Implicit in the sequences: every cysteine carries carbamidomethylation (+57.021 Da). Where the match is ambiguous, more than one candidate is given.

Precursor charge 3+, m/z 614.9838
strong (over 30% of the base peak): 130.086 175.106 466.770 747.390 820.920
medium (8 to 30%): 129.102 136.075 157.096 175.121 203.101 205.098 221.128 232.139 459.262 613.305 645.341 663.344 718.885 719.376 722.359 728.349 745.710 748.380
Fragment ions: 175.121 (y1 +R) | 663.344 (y5) | 466.770 (y7^2 +LR) | 645.341 (y10^2 +ELD) | 718.885 (y11^2 +F) | 747.390 (y12^2 +G) | 820.920 (y13^2 +F) | 203.101 (b2 +TT) | 175.106 (a2) | 205.098 (internal FG) | 136.075 (imm(Y))
Suggested sequence: TTFGFELDLRPYVER, probability 99%
Mods: none
Chemical formula: C85H127N21O25
Cleavages seen: 7 of 14
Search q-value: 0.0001
Protein: Oxidoreductase (ASPBRDRAFT_202264, A0A1L9UZY0)
Measured neutral mass: 1841.930 Da
Stretches of unproven order: E6-D8, L9-R10, P11-E14

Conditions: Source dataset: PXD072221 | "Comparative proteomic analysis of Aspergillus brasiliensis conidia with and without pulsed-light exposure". Sample from Aspergillus brasiliensis CBS 101740. Conditions of this sample: strain: CBS 101740; material: conidia; treatment: pulsed light; dose: 1.24 J/cm2. The protease used was trypsin. Acquired on Q Exactive HF.